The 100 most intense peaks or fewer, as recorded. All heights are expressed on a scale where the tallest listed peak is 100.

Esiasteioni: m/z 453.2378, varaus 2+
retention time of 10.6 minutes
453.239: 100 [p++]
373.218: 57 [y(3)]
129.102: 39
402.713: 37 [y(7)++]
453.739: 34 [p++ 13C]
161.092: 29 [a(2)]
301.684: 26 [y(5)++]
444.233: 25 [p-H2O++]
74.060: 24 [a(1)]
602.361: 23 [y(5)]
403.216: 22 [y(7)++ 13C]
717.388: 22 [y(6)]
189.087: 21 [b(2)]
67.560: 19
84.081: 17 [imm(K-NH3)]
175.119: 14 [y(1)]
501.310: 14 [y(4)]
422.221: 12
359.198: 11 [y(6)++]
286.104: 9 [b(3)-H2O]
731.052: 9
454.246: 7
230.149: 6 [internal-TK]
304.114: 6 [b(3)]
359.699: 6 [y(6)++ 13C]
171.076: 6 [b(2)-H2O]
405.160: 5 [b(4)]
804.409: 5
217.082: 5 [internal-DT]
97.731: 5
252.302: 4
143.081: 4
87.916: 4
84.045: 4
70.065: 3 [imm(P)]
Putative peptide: TSDTKPTR, almost certain
PTMs: none
Calculated mass: 904.4614 Da
Mass error: -0.4 ppm
Matched intensity: 82%
Backbone bonds with an ion: 6 of 7
Measured neutral mass: 904.461 Da
Order not fixed by the main ion series: P6-T7

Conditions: The specimen is from Homo sapiens. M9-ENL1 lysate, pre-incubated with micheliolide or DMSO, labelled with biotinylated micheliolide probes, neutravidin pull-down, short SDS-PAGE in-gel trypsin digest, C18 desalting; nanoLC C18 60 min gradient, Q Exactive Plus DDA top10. Conditions of this sample: strain: M9-ENL1; material: cell lysate; extract: neutravidin pull-down with biotinylated micheliolide probe. Protein cleavage by trypsin. Measured on Q Exactive Plus (HCD).